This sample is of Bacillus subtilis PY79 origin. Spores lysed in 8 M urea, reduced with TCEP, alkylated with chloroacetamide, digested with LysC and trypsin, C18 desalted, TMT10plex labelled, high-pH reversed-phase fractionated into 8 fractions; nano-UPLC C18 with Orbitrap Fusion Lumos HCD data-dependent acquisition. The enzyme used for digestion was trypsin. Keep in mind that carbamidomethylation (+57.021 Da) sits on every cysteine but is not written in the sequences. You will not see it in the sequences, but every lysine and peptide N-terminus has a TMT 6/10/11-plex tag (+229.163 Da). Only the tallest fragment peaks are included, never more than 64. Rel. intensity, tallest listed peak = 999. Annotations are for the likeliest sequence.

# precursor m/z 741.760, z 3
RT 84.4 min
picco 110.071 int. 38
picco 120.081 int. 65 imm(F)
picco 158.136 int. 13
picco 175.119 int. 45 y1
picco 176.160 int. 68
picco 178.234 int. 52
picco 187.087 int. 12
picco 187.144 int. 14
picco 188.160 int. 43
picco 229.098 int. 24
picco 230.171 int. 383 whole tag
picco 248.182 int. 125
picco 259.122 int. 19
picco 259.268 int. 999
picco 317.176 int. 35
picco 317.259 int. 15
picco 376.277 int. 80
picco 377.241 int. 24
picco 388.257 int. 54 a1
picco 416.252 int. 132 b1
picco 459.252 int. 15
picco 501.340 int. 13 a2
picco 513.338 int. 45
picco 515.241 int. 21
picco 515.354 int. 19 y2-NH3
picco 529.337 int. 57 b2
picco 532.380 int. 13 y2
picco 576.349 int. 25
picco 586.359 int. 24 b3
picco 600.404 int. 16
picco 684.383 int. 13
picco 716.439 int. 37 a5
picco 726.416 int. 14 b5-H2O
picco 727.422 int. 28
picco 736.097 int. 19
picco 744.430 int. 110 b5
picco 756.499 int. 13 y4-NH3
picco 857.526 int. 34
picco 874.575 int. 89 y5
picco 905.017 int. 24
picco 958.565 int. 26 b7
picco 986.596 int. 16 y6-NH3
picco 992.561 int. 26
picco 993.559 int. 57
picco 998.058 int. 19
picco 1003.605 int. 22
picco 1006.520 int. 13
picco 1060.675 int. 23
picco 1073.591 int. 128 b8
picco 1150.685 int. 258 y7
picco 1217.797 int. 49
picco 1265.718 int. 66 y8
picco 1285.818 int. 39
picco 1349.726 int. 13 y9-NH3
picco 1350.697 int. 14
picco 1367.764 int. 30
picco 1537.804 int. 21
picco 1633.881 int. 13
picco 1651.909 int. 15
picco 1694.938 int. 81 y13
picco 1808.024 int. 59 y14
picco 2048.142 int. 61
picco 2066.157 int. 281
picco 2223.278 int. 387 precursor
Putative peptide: WLGGTLTN(+0.98)FETIQKR (prob. 0.99)
Mods: deamidation on N8; Chemical formula: C96[13C]8H165N23[15N]2O28; Calculated monoisotopic mass: 2222.2465 Da; Cleavages seen: 9 of 14; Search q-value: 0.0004; Source protein: Small ribosomal subunit protein uS2 (rpsB, P21464); Organism: Bacillus subtilis